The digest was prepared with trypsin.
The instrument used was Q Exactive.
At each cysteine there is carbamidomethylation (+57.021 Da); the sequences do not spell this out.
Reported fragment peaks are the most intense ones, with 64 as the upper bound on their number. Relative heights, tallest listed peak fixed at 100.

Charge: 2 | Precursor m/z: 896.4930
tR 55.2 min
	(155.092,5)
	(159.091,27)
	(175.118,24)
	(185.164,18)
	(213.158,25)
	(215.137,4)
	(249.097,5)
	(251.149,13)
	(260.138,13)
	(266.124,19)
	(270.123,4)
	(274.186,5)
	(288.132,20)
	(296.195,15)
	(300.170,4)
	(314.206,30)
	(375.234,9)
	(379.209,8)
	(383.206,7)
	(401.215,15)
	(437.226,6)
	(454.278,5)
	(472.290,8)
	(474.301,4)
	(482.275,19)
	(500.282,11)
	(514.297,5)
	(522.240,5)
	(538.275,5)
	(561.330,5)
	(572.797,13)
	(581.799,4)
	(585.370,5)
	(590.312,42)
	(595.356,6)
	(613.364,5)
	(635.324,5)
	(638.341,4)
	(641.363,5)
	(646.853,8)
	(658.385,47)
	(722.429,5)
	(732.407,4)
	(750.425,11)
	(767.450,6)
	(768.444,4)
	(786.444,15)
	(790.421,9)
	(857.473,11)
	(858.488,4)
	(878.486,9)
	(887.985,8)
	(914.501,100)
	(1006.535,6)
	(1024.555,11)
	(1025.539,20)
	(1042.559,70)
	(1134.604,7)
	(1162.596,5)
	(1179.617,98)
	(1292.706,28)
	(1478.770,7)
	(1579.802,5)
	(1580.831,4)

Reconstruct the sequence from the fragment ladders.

The precursor at m/z 896.4930 with charge 2+ has a neutral mass of 1790.971 Da.

y ladder, starting at 19.018 for water plus a proton, read from the C-terminus:
y1 175.118: +156.100 = R
y2 274.186: +99.068 = V
y3 375.234: +101.048 = T
y4 474.301: +99.067 = V
y5 561.330: +87.029 = S
y6 658.385: +97.055 = P
y7 786.444: +128.059 = Q
y8 857.473: +71.029 = A
y9 914.501: +57.028 = G
y10 1042.559: +128.058 = Q
y11 1179.617: +137.058 = H
y12 1292.706: +113.089 = L/I
y13 1478.770: +186.064 = W
Taking the last y ion from MH+ leaves 313.21 = a gap of unknown composition

b ions in order from the N-terminus, measured from a proton (1.007):
b2 213.158: +212.151 = perhaps L/I + V (order unknown)
b3 314.206: +101.048 = T
b4 500.282: +186.076 = W
b5 613.364: +113.082 = L/I
b6 750.425: +137.061 = H
b7 878.486: +128.061 = Q
b ion 1006.535: +128.049 = perhaps Q, or A + G (order unknown)
b ion 1134.604: +128.069 = Q

Result: {212.151}TWLHQGAQPSVTVR, incomplete where a mass is shown. L is written for L/I.

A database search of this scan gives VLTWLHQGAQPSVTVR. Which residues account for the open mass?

212.151 Da is VL, whose residues add up to 212.152.
The whole peptide comes to 1790.979 Da, against 1790.971 measured.

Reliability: near certain, 99%
Interpreted peaks: y9 (914.50), y11 (1179.62), y10 (1042.56), y6 (658.39), y11^2+ (590.31), b3 (314.21), y12 (1292.71), immonium W (159.09), b2 (213.16), y1 (175.12), int TW (288.13), y10-17 (1025.54), int HQ (266.12), b4-18 (482.28), a2 (185.16), int LTW (401.22), y7 (786.44), b3-18 (296.20), int TW-28 (260.14), int LH (251.15), b4 (500.28), b6 (750.43), y10-18 (1024.56), y8 (857.47), y14^2+ (790.42), y3 (375.23), b7 (878.49), precursor-17^2+ (887.99), y12^2+ (646.85), a4 (472.29), int LHQ (379.21), int LTW-18 (383.21), y13 (1478.77), b10 (1134.60), int WLH (437.23), b9 (1006.54), b5-18 (595.36), y11-17 (1162.60), int LTWL (514.30), y6-17 (641.36), y2 (274.19), b5 (613.36), a5 (585.37), y5 (561.33), int TWLH (538.28), a6 (722.43), y12-17^2+ (638.34), y11-17^2+ (581.80), int TW-18 (270.12), int WL (300.17), y4 (474.30), b6-18 (732.41), int LT (215.14)